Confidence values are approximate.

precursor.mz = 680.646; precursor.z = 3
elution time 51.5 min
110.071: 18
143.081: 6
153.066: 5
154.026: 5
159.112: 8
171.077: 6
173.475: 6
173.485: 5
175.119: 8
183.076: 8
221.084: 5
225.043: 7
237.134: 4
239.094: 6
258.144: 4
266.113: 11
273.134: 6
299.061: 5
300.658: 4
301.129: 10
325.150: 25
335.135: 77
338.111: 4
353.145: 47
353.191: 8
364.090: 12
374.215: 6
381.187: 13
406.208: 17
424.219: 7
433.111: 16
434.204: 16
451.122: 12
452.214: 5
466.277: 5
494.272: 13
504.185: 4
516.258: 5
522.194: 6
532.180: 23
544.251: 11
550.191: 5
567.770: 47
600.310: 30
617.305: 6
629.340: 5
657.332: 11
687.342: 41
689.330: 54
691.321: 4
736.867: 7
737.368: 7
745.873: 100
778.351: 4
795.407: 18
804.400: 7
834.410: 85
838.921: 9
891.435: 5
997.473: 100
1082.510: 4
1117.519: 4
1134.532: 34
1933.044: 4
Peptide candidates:
#1 [-17.0265]-QAT[+79.9663]SVLGSVHYFSPEQAR [0.99]
PTMs: cyclisation to pyroglutamate on the N-terminus and phosphorylation on T3; Elemental formula: C87H131N24O31P; Calculated monoisotopic mass: 2038.9150 Da; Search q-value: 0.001; Measured neutral mass: 2038.916 Da; Stretches of unproven order: Q1-A2, G7-S8, P14-E15, Q16-A17
Peak identities: y1 (175.12), y3 (374.22), y5 (600.31), y5++ (300.66), y6 (687.34), y7 (834.41), y8 (997.47), y9 (1134.53), y9++ (567.77), y10++ (617.31), y12++ (689.33), y13++ (745.87), y14++ (795.41), y15++ (838.92), b2 (183.08), b3 (364.09), b4 (451.12), b5 (550.19), y13-H2O++ (736.87), b3-H3PO4 (266.11), b4-H3PO4 (353.15), b4-H2O (433.11), b5-H3PO4 (452.21), b5-H2O (532.18), a5 (522.19), internal VH (237.13), internal LGS (258.14), internal HY-CO (273.13), internal HY (301.13), internal GSVH (381.19), H immonium (110.07), y13-H2O++ isotope (737.37)

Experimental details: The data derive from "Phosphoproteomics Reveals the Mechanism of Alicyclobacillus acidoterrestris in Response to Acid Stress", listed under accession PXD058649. Species: Alicyclobacillus acidoterrestris. Sample details: material: cells; medium: AAM medium. Peptides were produced with trypsin as the protease. The mass spectrometer used was Q Exactive HF, with HCD as the fragmentation method.